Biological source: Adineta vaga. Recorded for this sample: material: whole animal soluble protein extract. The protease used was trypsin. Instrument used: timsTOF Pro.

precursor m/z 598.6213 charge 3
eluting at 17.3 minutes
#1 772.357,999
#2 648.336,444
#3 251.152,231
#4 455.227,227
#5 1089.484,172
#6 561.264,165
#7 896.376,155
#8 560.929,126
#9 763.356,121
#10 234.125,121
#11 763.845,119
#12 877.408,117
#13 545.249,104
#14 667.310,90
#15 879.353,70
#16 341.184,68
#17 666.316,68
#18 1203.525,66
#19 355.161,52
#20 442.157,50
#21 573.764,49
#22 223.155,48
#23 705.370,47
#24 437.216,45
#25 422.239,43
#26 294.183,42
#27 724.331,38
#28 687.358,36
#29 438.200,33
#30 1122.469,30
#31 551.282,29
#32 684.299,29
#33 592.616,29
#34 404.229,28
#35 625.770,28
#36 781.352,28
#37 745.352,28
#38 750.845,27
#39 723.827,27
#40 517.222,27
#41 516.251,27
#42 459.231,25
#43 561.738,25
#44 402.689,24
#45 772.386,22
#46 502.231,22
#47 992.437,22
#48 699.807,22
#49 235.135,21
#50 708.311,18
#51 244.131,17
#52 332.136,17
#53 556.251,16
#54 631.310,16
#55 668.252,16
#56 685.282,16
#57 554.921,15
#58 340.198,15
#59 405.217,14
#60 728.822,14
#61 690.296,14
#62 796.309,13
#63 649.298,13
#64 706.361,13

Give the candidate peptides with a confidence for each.
LHPDKNPDNDPEQFK - confident, 99%

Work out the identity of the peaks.
294.18	y2
422.24	y3
551.28	y4
648.34	y5
763.36	y6
877.41	y7
992.44	y8
1089.48	y9
545.25	y9++
1203.53	y10
666.32	y11++
723.83	y12++
772.36	y13++
560.93	y14+++
251.15	b2
705.37	b6
459.23	b8++
516.25	b9++
573.76	b10++
750.85	b13++
404.23	y3-H2O
405.22	y3-NH3
631.31	y5-NH3
745.35	y6-H2O
763.85	y13-NH3++
687.36	b6-H2O
223.16	a2
592.62	parent-H2O+++
244.13	DK internal
340.20	KNP internal
341.18	PDK internal
355.16	PEQ internal
442.16	PDND internal
455.23	PDKN internal
502.23	PEQF internal
667.31	PDKNPD internal
668.25	PDNDPE internal
561.26	y14+++ isotope
724.33	y12++ isotope